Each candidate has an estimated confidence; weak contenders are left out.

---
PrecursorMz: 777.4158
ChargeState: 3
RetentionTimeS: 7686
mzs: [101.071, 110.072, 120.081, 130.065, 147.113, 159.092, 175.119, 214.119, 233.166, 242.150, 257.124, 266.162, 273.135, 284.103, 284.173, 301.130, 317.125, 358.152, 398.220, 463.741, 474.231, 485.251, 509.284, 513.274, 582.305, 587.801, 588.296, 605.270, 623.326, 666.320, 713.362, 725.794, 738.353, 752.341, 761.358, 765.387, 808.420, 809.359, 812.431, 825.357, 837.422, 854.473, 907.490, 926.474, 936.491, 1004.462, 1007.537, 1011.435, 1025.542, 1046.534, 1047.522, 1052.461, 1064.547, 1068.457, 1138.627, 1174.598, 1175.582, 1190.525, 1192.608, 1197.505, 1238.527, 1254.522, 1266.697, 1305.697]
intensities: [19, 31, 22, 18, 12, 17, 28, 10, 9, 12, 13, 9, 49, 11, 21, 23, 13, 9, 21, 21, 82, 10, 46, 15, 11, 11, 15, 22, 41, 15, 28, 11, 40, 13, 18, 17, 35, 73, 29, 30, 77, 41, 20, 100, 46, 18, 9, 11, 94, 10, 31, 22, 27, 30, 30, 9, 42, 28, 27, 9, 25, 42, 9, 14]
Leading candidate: FIHSLDVNVIQQVVDNPQHK
Conf.: firm, 99%
Next best: none
Modifications: none | Calculated mass: 2329.2179 Da | Mass error: +3.3 ppm | Share of listed intensity explained: 57% | Backbone bonds with an ion: 15 of 19 | Organism: Homo sapiens | Neutral mass: 2329.226 Da
Peak assignments: 101.071 is imm Q, 110.072 is imm H, 120.081 is imm F, 147.113 is y1, 214.119 is internal VN, 233.166 is a2, 242.150 is internal IQ, 257.124 is internal QQ, 266.162 is y2-H2O, 284.173 is y2, 398.220 is b3, 463.741 is b8^2, 485.251 is b4, 509.284 is y4, 513.274 is b9^2, 587.801 is y10-H2O^2, 588.296 is y10-NH3^2, 623.326 is y5, 713.362 is b6, 738.353 is y6, 812.431 is b7, 837.422 is y7, 926.474 is b8, 936.491 is y8, 1007.537 is b9-H2O, 1025.542 is b9, 1046.534 is y9-H2O, 1047.522 is y9-NH3, 1064.547 is y9, 1138.627 is b10, 1174.598 is y10-H2O, 1175.582 is y10-NH3, 1192.608 is y10, 1266.697 is b11, 1305.697 is y11

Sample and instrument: Sample from Homo sapiens. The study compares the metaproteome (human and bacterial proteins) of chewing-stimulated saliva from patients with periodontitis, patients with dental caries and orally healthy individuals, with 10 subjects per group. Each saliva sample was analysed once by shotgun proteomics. Sample conditions: material: stimulated saliva; extract: LysC and trypsin digest; method: nano-LC C18 reversed phase, Q Exactive HF, top12 DDA HCD. How were the ions fragmented? By HCD.